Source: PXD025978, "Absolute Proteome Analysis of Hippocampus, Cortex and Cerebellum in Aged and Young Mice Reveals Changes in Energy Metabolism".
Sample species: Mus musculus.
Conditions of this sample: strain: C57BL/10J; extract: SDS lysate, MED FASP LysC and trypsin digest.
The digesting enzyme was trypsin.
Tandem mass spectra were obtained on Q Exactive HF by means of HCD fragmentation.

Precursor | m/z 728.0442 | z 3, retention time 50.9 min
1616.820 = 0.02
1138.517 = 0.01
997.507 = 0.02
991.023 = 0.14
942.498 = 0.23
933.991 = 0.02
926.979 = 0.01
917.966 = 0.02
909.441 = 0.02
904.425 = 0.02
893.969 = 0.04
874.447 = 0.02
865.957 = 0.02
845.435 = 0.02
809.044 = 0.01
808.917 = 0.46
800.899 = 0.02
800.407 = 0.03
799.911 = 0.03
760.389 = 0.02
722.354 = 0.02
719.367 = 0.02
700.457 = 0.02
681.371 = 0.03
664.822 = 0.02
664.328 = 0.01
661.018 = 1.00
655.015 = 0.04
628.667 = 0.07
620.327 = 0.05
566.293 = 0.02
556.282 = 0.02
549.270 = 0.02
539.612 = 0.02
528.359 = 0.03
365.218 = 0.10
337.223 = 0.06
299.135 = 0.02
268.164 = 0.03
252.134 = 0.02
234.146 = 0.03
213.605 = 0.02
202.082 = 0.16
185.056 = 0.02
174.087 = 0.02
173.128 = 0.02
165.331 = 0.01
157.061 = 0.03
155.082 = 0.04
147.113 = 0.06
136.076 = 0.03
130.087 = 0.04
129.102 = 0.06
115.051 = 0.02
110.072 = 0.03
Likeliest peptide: SNPPGIPSSGSSRLPQPSTTSK [probable]
Modifications: none; Explained intensity: 82%; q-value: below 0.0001; Protein match: Zinc finger C2HC domain-containing protein 1A (Zc2hc1a, Q8BJH1); Precursor neutral mass: 2181.111 Da; Residues the ladder does not order: S1-N2, G5-I6, S8-L14, P15-Q16, P17-T20
Assignments: 129.102 y_1-18; 130.087 y_1-17; 147.113 y_1; 155.082 int(PG); 174.087 a_2; 185.056 b_2-17; 202.082 b_2; 234.146 y_2; 252.134 int(PPG); 268.164 int(PGI); 299.135 b_3; 365.218 int(PPGI); 549.270 b_6-17; 566.293 b_6; 620.327 y_6; 628.667 y_19^3; 661.018 y_20^3; 760.389 y_15^2; 799.911 y_16-18^2; 800.407 y_16-17^2; 808.917 y_16^2; 845.435 y_8; 893.969 y_18^2; 933.991 y_19-17^2; 942.498 y_19^2; 991.023 y_20^2; 1616.820 y_16